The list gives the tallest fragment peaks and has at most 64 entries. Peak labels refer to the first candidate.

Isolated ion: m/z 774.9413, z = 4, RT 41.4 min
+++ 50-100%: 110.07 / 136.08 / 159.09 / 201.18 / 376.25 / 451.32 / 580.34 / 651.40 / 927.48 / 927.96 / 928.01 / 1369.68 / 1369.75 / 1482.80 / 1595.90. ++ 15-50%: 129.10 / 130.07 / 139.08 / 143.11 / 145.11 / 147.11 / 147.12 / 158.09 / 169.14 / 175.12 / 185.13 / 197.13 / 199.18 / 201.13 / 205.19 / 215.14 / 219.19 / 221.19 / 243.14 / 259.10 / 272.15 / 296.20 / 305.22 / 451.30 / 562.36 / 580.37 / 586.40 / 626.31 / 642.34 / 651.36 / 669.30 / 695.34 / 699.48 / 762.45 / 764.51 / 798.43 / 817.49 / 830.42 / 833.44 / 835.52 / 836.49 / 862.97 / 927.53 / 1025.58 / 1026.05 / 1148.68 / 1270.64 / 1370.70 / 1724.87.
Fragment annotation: y1 = 451.32, y2 = 580.37, y3 = 651.40, y5 = 835.52, b1 = 376.25, b4 = 833.44, b8 = 1270.64, b10 = 1482.80, b11 = 1595.90, b11++ = 798.43, b12++ = 862.97, b13++ = 927.48, immonium W = 159.09, intact tag = 305.22
Proposed peptides:
  (+304.21)-AWRDPNEPVLLEEPVVLALAEK(+304.21) - almost certain, 99%
PTMs: an iTRAQ 8-plex tag on the N-terminus and an iTRAQ 8-plex tag on K22
Chemical formula: C128[13C]14H230N34[15N]2O40
Calculated monoisotopic mass: 3095.7480 Da
Intensity explained: 30%
Cleavages seen: 11 of 21
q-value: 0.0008
Protein: Aldo-keto reductase family 1 member A1 (AKR1A1, A0ABI8A098)
Residues: 225-246
Taxon: Felis catus
Residues the ladder does not order: W2-D4, P5-P8, V9-L10, P14-L17, A18-L19

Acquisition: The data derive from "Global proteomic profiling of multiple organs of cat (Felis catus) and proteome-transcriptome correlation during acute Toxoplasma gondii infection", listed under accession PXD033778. Sample from Felis catus. The sample: time: 7 days post-infection. The enzyme used for digestion was trypsin. MS/MS acquired on TripleTOF 5600.